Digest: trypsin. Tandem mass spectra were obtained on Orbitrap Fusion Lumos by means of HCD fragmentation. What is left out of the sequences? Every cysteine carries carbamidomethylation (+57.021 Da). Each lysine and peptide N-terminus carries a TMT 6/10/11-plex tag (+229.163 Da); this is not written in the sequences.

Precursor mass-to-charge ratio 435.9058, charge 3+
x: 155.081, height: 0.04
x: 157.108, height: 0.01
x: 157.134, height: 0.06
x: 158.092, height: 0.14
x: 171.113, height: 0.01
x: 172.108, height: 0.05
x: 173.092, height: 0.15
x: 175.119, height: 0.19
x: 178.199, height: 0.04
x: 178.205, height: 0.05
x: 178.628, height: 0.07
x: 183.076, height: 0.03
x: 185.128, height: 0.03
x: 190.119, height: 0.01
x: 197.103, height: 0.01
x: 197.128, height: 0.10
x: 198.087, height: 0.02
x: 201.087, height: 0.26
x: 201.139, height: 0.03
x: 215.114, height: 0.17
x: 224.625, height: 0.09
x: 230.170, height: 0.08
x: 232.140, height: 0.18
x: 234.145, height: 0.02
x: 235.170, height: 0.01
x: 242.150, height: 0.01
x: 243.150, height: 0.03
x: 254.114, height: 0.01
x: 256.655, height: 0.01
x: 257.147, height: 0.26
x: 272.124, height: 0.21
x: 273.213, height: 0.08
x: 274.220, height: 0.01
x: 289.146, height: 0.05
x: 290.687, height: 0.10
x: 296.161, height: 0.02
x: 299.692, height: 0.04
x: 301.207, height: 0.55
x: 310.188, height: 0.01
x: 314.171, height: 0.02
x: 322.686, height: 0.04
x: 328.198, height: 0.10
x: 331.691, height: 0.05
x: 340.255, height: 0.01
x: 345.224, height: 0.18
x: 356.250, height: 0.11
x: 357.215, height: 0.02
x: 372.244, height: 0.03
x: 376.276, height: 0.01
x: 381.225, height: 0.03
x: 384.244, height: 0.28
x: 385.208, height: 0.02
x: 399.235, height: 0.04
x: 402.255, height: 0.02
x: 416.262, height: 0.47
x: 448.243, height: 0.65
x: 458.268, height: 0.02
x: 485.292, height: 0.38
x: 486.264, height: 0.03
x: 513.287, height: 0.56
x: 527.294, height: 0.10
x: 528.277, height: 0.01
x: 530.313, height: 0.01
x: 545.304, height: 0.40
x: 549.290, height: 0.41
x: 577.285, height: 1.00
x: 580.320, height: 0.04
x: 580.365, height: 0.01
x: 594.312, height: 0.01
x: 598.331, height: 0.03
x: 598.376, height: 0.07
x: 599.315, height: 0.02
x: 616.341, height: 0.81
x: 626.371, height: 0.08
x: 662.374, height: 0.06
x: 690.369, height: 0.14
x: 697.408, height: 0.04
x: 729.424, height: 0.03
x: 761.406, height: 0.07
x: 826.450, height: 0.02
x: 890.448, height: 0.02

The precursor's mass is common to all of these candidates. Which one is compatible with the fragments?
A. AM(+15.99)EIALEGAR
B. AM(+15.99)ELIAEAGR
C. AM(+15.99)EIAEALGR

Select C (AM(+15.99)EIAEALGR).

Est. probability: 99%
Fragment assignments:
ion	m/z
y1-H2O	157.11
internal IA-CO	157.13
y1-NH3	158.09
internal LG	171.11
internal AE-CO	173.09
y1	175.12
internal AE-H2O	183.08
internal IA	185.13
internal AE	201.09
y2-NH3	215.11
tag ion	230.17
y2	232.14
internal ALG	242.15
internal AEA-H2O	254.11
internal AEA	272.12
a1	273.21
internal EIA-H2O	296.16
b1	301.21
internal EIA	314.17
y3-NH3	328.20
y3	345.22
b2-CH4SO	384.24
internal IAEA	385.21
y4-NH3	399.24
y4	416.26
b2	448.24
b3-CH4SO	513.29
y5-H2O	527.29
y5-NH3	528.28
y5	545.30
a3	549.29
b3	577.29
y6-H2O	598.33
y6-NH3	599.32
y6	616.34
b4-CH4SO	626.37
a4	662.37
b4	690.37
b5-CH4SO	697.41
y7	729.42
b5	761.41
b6-CH4SO	826.45
b6	890.45